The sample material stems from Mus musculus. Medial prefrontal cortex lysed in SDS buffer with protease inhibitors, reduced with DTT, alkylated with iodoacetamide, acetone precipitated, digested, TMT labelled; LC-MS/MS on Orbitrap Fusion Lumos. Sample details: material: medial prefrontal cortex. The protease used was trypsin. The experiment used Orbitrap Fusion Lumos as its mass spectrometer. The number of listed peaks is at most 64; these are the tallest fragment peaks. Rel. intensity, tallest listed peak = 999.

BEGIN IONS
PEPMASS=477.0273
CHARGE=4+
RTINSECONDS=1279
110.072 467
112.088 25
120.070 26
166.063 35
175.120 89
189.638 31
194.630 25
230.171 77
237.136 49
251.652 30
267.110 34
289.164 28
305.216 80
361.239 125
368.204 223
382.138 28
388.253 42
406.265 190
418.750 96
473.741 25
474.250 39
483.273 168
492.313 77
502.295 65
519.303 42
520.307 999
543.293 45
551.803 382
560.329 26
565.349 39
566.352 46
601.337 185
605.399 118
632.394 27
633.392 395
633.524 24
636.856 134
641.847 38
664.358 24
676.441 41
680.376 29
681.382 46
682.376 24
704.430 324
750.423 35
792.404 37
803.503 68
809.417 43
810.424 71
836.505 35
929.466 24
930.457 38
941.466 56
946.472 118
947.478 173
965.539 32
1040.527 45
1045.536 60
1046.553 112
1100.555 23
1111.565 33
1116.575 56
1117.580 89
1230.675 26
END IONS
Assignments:
y1 +R	175.12
y2 +N	289.16
y3++ +K[TMTpro]	361.24
y4++ +D	418.75
y5 +E	965.54
y5++	483.27
y6++ +H	551.80
y6+++	368.20
y7++ +V	601.34
y8++ +A	636.86
y10++ +NL	750.42
b1 +[TMTpro]-T	406.27
b2 +N	520.31
b3 +L	633.39
b4 +A	704.43
b5 +V	803.50
y6-NH3++	543.29
b2-H2O	502.30
a2	492.31
a3	605.40
int. VH	237.14
int. HE	267.11
int. HED	382.14
H immonium	110.07
R-NH3 immonium	112.09
cleaved tag	305.22
Hits:
  [TMTpro]-TNLAVHEDK[TMTpro]NR | 99%
PTMs: a TMTpro tag on the N-terminus and a TMTpro tag on K9 | Monoisotopic mass: 1904.0725 Da | Backbone bonds with an ion: 10 of 10 | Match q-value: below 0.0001 | Neutral mass: 1904.080 Da | Order not shown by the fragments: none